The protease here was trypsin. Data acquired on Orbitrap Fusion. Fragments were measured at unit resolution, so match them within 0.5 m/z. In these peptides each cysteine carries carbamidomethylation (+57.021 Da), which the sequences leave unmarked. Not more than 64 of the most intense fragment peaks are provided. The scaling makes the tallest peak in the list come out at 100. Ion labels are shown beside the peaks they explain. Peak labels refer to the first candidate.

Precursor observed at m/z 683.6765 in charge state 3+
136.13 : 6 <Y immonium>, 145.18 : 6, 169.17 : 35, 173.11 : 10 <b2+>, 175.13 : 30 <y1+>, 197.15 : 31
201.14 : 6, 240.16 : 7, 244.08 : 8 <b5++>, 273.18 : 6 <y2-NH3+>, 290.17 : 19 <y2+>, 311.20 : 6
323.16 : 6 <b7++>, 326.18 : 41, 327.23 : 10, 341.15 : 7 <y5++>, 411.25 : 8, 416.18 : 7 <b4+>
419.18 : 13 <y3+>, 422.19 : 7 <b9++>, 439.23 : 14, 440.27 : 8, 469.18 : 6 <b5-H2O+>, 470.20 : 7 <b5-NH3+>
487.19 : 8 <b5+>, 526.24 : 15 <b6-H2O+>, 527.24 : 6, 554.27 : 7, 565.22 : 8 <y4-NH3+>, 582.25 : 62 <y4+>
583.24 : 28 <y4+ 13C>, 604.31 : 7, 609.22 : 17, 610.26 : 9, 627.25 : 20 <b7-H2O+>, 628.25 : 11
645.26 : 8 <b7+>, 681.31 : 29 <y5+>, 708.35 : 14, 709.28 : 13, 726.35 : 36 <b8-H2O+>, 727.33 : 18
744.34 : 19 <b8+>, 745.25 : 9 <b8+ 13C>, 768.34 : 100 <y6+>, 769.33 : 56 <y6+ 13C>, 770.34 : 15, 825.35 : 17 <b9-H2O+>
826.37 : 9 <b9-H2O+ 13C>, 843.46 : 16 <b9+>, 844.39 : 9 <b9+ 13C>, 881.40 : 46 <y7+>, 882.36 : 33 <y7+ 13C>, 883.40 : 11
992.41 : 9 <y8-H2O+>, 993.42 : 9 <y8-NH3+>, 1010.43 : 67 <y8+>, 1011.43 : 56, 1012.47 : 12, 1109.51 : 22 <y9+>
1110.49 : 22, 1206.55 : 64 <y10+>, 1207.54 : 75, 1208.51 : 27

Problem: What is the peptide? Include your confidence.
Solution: TADQAGTVVPVEISVYEDR
Confidence: 99%

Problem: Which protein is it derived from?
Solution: Large ribosomal subunit protein uL11 (rplK, Q119S6), residues 46 to 64.

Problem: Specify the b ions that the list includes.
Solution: b2, b4, b5, b7, b8 and b9.

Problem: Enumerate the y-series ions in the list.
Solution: y1, y2, y3, y4, y5, y6, y7, y8, y9 and y10.